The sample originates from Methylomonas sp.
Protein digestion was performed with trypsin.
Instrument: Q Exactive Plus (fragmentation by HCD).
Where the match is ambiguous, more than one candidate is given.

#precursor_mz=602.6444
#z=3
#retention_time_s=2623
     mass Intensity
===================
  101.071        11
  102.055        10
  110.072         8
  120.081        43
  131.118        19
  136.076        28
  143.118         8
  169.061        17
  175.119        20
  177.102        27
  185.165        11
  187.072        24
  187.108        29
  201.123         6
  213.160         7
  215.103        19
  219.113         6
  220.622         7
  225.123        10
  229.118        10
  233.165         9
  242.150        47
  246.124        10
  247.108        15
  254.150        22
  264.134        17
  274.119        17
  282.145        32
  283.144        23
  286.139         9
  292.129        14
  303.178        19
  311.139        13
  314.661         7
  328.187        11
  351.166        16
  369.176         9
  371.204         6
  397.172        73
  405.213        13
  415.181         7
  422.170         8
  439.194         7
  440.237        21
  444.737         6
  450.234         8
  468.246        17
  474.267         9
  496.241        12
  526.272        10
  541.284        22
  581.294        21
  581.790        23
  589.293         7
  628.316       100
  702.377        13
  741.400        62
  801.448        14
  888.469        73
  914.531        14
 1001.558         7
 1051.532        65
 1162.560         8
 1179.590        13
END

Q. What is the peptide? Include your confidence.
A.
#1 EGLDVLQYFISTHGAR [99%]

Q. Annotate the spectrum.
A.
- y6, 628.316
- y8, 888.469
- b4-H2O, 397.172
- y9, 1051.532
- y7, 741.400
- int LQ, 242.150
- immonium F, 120.081
- b3-H2O, 282.145
- int DV-CO, 187.108
- immonium Y, 136.076
- b2, 187.072
- y10-NH3 2+, 581.790
- int YF-CO, 283.144
- y5, 541.284
- y10-H2O 2+, 581.294
- y4, 440.237
- y1, 175.119
- y3, 303.178
- int DV, 215.103
- b2-H2O, 169.061
- int QY-CO, 264.134
- int QY, 292.129
- int LQY, 405.213
- int YF, 311.139
- y10, 1179.590
- b5-H2O, 496.241
- immonium Q, 101.071
- int LDV, 328.187
- int VL-CO, 185.165
- int LD, 229.118
- y9 2+, 526.272
- a1, 102.055
- int GLD, 286.139
- y10-NH3, 1162.560
- immonium H, 110.072
- b4, 415.181
- int VL, 213.160
- y6 2+, 314.661
- int QYF, 439.194
- y4 2+, 220.622
- y8 2+, 444.737
- y7 2+, 371.204
- int IS, 201.123